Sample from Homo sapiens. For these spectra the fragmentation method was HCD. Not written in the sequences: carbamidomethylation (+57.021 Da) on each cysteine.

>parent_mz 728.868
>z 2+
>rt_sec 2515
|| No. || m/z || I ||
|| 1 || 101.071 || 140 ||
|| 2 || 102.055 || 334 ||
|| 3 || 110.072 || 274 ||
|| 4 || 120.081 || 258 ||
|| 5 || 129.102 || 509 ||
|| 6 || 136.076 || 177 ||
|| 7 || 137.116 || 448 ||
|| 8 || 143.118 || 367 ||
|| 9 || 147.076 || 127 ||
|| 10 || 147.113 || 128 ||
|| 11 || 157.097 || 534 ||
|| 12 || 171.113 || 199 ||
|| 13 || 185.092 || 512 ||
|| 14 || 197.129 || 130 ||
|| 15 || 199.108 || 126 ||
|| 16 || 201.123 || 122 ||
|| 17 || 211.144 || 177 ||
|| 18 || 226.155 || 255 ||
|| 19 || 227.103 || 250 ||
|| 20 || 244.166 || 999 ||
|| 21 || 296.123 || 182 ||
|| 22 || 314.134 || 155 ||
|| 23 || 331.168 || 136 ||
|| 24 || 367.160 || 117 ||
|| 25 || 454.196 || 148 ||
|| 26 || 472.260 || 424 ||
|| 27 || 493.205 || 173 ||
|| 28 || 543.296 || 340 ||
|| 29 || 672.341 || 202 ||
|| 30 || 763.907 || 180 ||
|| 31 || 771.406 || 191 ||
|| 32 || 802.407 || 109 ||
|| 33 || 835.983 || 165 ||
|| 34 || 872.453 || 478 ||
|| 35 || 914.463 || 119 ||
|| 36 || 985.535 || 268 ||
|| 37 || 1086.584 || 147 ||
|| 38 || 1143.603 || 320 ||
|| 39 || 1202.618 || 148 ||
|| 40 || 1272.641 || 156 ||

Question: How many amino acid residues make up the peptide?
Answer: It contains 14 residues.

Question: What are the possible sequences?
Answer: SPEGTLTVEAPMPK (90%)

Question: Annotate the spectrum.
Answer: 102.055 [imm(E)]; 129.102 [y1-H2O]; 147.113 [y1]; 157.097 [a2]; 185.092 [b2]; 199.108 [PE-CO internal]; 201.123 [TV internal]; 226.155 [y2-H2O]; 227.103 [PE internal]; 244.166 [y2]; 296.123 [b3-H2O]; 314.134 [b3]; 454.196 [b5-H2O]; 472.260 [y4]; 543.296 [y5]; 672.341 [y6]; 771.406 [y7]; 872.453 [y8]; 985.535 [y9]; 1086.584 [y10]; 1143.603 [y11]; 1272.641 [y12]

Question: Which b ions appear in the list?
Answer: b2 and b3.

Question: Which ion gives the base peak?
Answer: The peak at m/z 244.166 comes from y2, that is, the last 2 residues (PK), charge 1+.

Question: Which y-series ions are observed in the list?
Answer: y1, y2, y4, y5, y6, y7, y8, y9, y10, y11 and y12.

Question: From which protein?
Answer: Heat shock protein beta-1 (HSPB1, P04792), residues 158 to 171.